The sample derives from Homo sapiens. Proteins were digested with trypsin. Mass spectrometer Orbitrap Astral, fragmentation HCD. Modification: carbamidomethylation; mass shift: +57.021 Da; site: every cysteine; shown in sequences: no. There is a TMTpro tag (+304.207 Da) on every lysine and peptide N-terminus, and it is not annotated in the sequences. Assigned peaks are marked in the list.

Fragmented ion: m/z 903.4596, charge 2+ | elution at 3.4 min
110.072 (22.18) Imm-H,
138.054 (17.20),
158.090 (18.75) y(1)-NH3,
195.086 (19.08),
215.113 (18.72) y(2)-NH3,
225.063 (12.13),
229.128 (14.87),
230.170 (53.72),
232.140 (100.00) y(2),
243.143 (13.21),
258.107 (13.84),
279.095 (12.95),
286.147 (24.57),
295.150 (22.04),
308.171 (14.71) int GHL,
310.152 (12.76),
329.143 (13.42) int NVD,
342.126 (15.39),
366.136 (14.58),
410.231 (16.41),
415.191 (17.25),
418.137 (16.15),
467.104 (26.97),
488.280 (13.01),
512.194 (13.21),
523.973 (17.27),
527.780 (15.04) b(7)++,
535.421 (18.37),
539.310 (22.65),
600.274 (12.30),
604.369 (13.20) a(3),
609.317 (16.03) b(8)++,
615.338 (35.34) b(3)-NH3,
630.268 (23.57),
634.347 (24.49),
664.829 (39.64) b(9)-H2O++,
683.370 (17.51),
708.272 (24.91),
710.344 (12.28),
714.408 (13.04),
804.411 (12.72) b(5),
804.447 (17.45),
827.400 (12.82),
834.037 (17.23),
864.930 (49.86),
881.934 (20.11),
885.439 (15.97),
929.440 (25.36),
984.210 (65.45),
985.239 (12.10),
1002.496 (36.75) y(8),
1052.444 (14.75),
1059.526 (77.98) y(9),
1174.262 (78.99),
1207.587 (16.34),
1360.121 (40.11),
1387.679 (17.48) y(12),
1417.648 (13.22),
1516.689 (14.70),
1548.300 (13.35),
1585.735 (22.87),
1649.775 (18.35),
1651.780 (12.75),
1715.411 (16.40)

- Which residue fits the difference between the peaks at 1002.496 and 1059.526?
  The gap is 57.030, which matches glycine (G), residue mass 57.021.

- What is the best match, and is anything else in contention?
  NNVDGHLYELDGR
How sure: 0.95
Also possible: none